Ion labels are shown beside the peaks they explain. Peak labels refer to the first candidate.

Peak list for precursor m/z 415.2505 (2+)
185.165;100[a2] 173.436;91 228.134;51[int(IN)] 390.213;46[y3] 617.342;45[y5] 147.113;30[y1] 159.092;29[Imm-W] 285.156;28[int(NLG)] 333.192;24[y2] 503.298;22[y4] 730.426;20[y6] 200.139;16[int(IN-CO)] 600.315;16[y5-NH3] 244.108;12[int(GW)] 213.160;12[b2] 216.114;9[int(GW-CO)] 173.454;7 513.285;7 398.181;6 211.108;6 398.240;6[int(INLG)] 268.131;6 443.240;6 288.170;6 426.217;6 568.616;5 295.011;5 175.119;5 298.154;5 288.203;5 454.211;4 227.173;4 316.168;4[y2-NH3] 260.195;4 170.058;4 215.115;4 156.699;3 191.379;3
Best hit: VINLGWK
Estimated probability: 0.99
Modifications: none | Molecular formula: C40H64N10O9 | Calculated mass: 828.4858 Da | Share of listed intensity explained: 71% | Cleavages seen: 6 of 6 | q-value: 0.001 | From protein: DNA topoisomerase 3 (topB2, Q185E5) | Residues the ladder does not order: none

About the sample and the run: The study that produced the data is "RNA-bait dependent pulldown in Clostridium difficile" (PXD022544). Sample species: Clostridioides difficile 630. Digestion protease: trypsin. The measurements used Orbitrap Fusion as the mass spectrometer and HCD for fragmentation.